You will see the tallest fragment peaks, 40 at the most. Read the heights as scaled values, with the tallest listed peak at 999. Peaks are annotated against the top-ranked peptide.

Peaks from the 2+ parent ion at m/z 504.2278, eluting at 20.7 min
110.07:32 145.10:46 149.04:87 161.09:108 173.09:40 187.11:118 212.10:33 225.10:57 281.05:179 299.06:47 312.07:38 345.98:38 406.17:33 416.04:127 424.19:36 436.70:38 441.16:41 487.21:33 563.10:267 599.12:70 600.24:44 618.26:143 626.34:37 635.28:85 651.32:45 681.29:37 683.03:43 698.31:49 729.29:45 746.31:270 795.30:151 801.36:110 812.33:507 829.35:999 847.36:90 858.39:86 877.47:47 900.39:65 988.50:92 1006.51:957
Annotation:
161.09,y2
487.21,y5-NH3
600.24,b6-H2O
618.26,b6
729.29,b7-NH3
746.31,b7
829.35,b8-H2O
847.36,b8
858.39,y9-H2O
900.39,b9-H2O
Top candidate: MPSSTNQTAA
Confidence: good
Next best: n/a
Elemental formula: C39H66N12O17S
Backbone bonds with an ion: 3 of 9
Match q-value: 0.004
Protein match: Krueppel-like factor 5 (KLF5, Q13887)
Location: 239-248
Order not fixed by the main ion series: M1-N6

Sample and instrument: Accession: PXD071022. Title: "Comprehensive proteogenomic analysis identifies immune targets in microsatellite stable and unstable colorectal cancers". The biological source of the sample is Homo sapiens. Prep note: protease digestion skipped. Acquired on Orbitrap Ascend.